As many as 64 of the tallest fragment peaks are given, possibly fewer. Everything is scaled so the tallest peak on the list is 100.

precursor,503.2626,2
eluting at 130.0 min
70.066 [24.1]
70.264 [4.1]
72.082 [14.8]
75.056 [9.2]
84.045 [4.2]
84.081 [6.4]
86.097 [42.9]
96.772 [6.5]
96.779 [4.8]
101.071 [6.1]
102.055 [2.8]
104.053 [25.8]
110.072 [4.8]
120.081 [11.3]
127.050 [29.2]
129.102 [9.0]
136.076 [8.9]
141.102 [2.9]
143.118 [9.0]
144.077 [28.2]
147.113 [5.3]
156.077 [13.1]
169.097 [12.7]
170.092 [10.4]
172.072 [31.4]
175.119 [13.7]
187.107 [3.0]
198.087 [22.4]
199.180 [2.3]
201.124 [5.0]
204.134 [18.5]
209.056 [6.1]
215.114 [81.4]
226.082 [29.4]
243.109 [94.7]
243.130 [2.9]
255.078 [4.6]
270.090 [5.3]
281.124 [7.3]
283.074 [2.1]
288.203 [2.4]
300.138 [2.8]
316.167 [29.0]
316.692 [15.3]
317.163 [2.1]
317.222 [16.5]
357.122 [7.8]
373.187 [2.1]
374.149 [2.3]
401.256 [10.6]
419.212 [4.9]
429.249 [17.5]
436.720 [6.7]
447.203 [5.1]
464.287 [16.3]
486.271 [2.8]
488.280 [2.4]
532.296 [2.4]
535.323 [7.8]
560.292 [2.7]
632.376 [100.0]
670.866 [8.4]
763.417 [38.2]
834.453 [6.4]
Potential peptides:
1. [Carbamidomethyl]-NAMPAFLGK (75%)
Fragment ions: 632.376 [y6]; 243.109 [b2]; 215.114 [a2]; 86.097 [imm L/I]; 763.417 [y7]; 172.072 [b1]; 226.082 [b2-NH3]; 316.167 [int PAF]; 144.077 [a1]; 104.053 [imm M]; 70.066 [imm P]; 204.134 [y2]; 429.249 [int PAFL]; 317.222 [y3]; 464.287 [y4]; 316.692 [y6 2+]; 169.097 [int PA]; 120.081 [imm F]; 129.102 [y1-H2O]; 535.323 [y5]; 357.122 [b3-NH3]; 834.453 [y8]; 84.081 [imm K-NH3]; 147.113 [y1]; 447.203 [int MPAF]; 187.107 [y2-NH3]; 141.102 [int PA-CO]; 486.271 [int PAFLG]; 300.138 [int AMP]; 374.149 [b3]

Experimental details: The enzyme used for digestion was trypsin. How were the spectra acquired? On Q Exactive, using HCD.